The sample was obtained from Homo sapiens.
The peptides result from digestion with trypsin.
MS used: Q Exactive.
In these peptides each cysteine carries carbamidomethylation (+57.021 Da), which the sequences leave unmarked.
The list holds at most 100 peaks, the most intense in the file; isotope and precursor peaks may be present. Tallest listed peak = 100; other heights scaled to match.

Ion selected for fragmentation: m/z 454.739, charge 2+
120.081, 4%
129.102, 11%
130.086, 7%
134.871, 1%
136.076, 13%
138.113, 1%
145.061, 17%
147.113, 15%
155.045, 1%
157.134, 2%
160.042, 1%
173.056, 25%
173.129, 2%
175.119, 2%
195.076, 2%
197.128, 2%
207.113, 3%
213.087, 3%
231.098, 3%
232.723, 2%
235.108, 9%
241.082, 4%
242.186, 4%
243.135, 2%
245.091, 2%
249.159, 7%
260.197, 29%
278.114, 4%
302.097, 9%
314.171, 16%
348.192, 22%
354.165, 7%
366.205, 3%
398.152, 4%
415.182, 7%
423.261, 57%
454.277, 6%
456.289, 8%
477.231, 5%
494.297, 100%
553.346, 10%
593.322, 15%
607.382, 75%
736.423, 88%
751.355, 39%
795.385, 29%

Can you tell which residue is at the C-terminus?
K, that is, lysine.

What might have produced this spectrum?
  [+43.0058]-EELAYLK: 0.90

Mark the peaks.
147.113 y1
260.197 y2
423.261 y3
494.297 y4
607.382 y5
736.423 y6
173.056 b1
302.097 b2
415.182 b3
129.102 y1-H2O
130.086 y1-NH3
242.186 y2-H2O
145.061 a1
207.113 AY-CO internal
235.108 AY internal
243.135 EL internal
314.171 ELA internal
348.192 LAY internal
477.231 ELAY internal
136.076 immonium Y

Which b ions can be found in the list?
b1, b2 and b3.

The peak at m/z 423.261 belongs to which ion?
m/z 423.261 is labelled y3, which refers to the last 3 residues (YLK), charge 1+.